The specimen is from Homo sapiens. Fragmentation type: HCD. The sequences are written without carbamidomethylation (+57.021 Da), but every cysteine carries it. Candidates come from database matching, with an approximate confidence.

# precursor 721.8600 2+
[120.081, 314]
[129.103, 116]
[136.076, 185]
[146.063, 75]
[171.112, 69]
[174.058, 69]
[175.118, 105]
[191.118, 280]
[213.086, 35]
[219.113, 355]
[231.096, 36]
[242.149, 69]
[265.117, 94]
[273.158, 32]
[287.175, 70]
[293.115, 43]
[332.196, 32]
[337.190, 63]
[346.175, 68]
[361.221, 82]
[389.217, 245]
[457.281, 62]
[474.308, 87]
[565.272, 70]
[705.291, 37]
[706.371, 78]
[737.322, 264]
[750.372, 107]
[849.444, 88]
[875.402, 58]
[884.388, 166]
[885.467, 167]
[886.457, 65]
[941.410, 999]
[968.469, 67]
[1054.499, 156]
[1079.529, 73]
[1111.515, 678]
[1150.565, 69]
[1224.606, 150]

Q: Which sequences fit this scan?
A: AFIGIGFGDRGDAF
Conf.: confident

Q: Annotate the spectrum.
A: 565.272 -> y5, 737.322 -> y7, 884.388 -> y8, 941.410 -> y9, 1054.499 -> y10, 1111.515 -> y11, 1224.606 -> y12, 219.113 -> b2, 332.196 -> b3, 389.217 -> b4, 191.118 -> a2, 361.221 -> a4, 171.112 -> internal IG, 120.081 -> imm. F